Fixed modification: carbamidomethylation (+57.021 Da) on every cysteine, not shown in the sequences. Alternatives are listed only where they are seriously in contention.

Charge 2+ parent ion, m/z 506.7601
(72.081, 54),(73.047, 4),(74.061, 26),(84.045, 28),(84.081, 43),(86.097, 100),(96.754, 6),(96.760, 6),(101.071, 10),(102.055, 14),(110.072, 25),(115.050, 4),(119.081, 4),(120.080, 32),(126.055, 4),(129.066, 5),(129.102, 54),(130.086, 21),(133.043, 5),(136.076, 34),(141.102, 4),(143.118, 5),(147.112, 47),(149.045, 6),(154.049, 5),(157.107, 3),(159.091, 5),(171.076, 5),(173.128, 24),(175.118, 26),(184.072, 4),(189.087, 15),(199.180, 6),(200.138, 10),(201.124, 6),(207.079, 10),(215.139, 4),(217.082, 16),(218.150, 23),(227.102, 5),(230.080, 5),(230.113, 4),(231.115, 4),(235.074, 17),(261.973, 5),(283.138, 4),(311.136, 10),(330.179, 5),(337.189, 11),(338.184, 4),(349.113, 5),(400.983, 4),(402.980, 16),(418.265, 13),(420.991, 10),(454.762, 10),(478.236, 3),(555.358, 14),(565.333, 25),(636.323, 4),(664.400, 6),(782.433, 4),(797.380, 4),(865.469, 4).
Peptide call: M[+15.9949]SNVFTVAK
P(correct): 99%
Monoisotopic mass: 1011.5059 Da; Bond coverage: 7 of 8; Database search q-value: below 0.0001; From protein: AP complex subunit beta (TRIADDRAFT_57237, B3RYW3)
Fragment annotation:
imm V: 72.081
imm T: 74.061
imm K-NH3: 84.081
imm F: 120.080
y1-H2O: 129.102
y1-NH3: 130.086
y1: 147.112
b2-CH4SO: 171.076
y2-H2O: 200.138
y2-NH3: 201.124
a2: 207.079
y2: 218.150
b2: 235.074
b3: 349.113
y4: 418.265
y5: 565.333
y6: 664.400
y8: 865.469

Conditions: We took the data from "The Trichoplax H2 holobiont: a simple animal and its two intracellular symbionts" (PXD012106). Organism: Trichoplax sp. H2. Sample conditions: material: whole animals. The enzyme used for digestion was trypsin. MS/MS on Q Exactive, fragmentation by HCD.